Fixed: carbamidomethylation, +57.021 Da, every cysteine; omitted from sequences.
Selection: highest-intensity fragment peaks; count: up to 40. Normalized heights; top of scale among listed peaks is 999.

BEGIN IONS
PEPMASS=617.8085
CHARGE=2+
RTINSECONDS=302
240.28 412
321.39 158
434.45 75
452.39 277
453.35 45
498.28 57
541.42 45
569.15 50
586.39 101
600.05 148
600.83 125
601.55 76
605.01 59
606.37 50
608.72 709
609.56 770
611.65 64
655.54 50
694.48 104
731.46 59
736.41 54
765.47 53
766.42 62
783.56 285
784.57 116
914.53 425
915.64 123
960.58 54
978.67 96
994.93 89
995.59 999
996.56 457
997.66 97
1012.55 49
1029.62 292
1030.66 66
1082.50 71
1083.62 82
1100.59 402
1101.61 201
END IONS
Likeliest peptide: K[Label:13C(6)]ADGYNQPDSK[Label:13C(6)]
Reliability: confident
Lower-ranked matches: -
PTMs: a heavy SILAC label on K1 and a heavy SILAC label on K11; Formula: C39[13C]12H79N15O20; Theoretical neutral mass: 1233.6028 Da; Mass error: -0.3 ppm; Explained intensity: 74%; Cleavages seen: 7 of 10; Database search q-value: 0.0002; Observed mass: 1233.602 Da; Order not fixed by the main ion series: G4-Y5, P8-D9, S10-K11
Labelled peaks: {"240.28": "y2", "321.39": "b3", "434.45": "y4-H2O", "452.39": "y4", "453.35": "y4 M+1", "541.42": "b5", "608.72": "precursor-H2O++", "655.54": "b6", "694.48": "y6", "765.47": "b7-H2O", "766.42": "b7-NH3", "783.56": "b7", "784.57": "b7 M+1", "914.53": "y8", "915.64": "y8 M+1", "978.67": "b9-NH3", "995.59": "b9", "996.56": "b9 M+1", "1012.55": "y9-NH3", "1029.62": "y9", "1030.66": "y9 M+1", "1083.62": "y10-NH3", "1100.59": "y10", "1101.61": "y10 M+1"}

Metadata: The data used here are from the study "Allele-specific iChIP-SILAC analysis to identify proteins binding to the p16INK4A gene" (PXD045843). The biological source of the sample is Homo sapiens. Conditions of this sample: strain: HCT116; material: cells; treatment: anti-FLAG immunoprecipitation (iChIP of p16INK4A locus). Proteins were digested with trypsin. Spectra were recorded on LTQ Orbitrap Velos using CID fragmentation. Expect fragment mass errors of up to 0.5 m/z.